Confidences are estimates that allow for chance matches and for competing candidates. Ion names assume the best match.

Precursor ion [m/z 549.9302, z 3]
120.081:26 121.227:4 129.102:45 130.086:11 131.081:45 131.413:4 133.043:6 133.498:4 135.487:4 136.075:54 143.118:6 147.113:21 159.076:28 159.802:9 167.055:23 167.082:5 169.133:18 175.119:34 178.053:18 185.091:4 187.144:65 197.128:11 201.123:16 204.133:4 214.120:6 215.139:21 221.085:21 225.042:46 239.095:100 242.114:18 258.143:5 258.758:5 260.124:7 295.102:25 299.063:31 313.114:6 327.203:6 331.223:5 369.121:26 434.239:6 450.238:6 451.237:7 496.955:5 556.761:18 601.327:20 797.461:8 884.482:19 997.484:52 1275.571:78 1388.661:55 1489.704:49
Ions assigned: y1 (175.12), y2 (331.22), y7 (997.48), y8^2+ (556.76), y9 (1275.57), y10 (1388.66), y11 (1489.70), b2 (159.08), b3 (260.12), b3-H2O (242.11), a2 (131.08), Imm-Y (136.08)
Ranking:
- SATLYDYYNPERR - 99%
Modified residues: none
Formula: C73H106N20O24
Calculated monoisotopic mass: 1646.7689 Da
Error: -0.1 ppm
Matched intensity: 40%
Observed mass: 1646.769 Da
Specificity: one end was not made by the enzyme

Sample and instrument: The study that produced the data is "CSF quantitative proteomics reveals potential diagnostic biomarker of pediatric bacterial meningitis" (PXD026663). Sample source (organism): Homo sapiens. Recorded for this sample: material: cerebrospinal fluid. Digestion of the proteins employed trypsin. Instrument for these spectra: Q Exactive. Fragment peaks have been charge-reduced to 1+ wherever their charge could be determined.